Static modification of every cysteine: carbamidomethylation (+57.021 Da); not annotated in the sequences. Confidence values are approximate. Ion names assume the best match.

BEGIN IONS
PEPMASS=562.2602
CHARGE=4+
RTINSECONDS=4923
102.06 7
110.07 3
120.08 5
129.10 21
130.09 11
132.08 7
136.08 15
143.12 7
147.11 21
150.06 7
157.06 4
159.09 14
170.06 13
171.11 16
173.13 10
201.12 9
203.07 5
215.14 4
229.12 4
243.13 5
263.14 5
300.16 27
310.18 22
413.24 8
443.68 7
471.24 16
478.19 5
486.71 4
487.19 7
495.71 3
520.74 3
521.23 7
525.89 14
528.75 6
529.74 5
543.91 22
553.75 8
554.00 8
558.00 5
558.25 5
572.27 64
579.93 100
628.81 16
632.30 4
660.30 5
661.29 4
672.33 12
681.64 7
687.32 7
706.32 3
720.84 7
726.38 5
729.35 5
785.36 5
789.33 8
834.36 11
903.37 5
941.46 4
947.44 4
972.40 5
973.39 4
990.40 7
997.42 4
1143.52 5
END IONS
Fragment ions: 147.11 -> y1+ | 310.18 -> y2+ | 941.46 -> y8+ | 471.24 -> y8++ | 528.75 -> y9++ | 1143.52 -> y10+ | 572.27 -> y10++ | 628.81 -> y11++ | 672.33 -> y12++ | 729.35 -> y13++ | 687.32 -> y18+++ | 660.30 -> b5+ | 789.33 -> b6+ | 903.37 -> b7+ | 990.40 -> b8+ | 495.71 -> b8++ | 129.10 -> y1-H2O+ | 130.09 -> y1-NH3+ | 720.84 -> y13-NH3++ | 785.36 -> y14-NH3++ | 443.68 -> b7-NH3++ | 972.40 -> b8-H2O+ | 973.39 -> b8-NH3+ | 486.71 -> b8-H2O++ | 487.19 -> b8-NH3++ | 632.30 -> a5+ | 558.00 -> p-NH3++++ | 173.13 -> int. SI-CO | 201.12 -> int. SI | 203.07 -> int. SD | 102.06 -> imm E | 136.08 -> imm Y | 159.09 -> imm W | 558.25 -> p-NH3++++ M+1
Best match: WERGMENSISDASRTSEYK (99%)
Intensity explained: 52%

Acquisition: Sample organism: Homo sapiens. The sample: material: colorectal tissue, microdissected cells (FFPE); clinical group: adenoma. Proteolytic enzyme: trypsin. Ion dissociation was performed by HCD.